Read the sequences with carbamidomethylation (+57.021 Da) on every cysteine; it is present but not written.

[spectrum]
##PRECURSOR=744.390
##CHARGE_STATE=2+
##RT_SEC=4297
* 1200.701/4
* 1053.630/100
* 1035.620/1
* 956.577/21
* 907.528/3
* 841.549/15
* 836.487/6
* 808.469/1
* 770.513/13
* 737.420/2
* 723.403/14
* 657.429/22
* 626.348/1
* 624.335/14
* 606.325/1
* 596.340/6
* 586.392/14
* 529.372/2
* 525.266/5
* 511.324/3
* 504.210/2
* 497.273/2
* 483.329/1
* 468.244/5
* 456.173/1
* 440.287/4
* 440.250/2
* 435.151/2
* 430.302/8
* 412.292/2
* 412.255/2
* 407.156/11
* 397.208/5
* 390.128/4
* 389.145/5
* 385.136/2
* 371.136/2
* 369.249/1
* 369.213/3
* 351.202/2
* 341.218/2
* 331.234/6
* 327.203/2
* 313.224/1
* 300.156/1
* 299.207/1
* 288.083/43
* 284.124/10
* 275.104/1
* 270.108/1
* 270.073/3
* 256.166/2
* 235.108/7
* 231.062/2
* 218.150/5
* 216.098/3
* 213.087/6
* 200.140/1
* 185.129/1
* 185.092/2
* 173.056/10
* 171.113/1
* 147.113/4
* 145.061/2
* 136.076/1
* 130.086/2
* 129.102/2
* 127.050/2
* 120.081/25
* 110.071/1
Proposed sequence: GDDFPDALAGVVLAK [confident]
Modifications: none
Elemental formula: C67H106N16O22
Theoretical neutral mass: 1486.7668 Da
Precursor neutral mass: 1486.765 Da
Interpreted peaks: imm. F (120.081), y1-H2O (129.102), y1-NH3 (130.086), a2 (145.061), y1 (147.113), b2 (173.056), int(PD-CO) (185.092), int(AL) (185.129), y2-H2O (200.140), int(PD) (213.087), y2 (218.150), int(DD) (231.062), int(ALA) (256.166), b3-H2O (270.073), int(PDA) (284.124), b3 (288.083), int(DAL) (300.156), y3-H2O (313.224), int(AGVV) (327.203), y3 (331.234), int(LAGV) (341.218), int(GVVL) (369.249), int(PDAL) (397.208), a4 (407.156), y4-H2O (412.292), y4 (430.302), b4 (435.151), int(PDALA) (468.244), int(PDALAG) (525.266), y5 (529.372), y6 (586.392), y7 (657.429), y8 (770.513), y9 (841.549), y10 (956.577), y11-H2O (1035.620), y11 (1053.630), y12 (1200.701)

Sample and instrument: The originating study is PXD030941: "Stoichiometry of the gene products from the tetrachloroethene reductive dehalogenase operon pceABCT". Proteins were cut into peptides with trypsin. Acquisition was done on Orbitrap Exploris 480.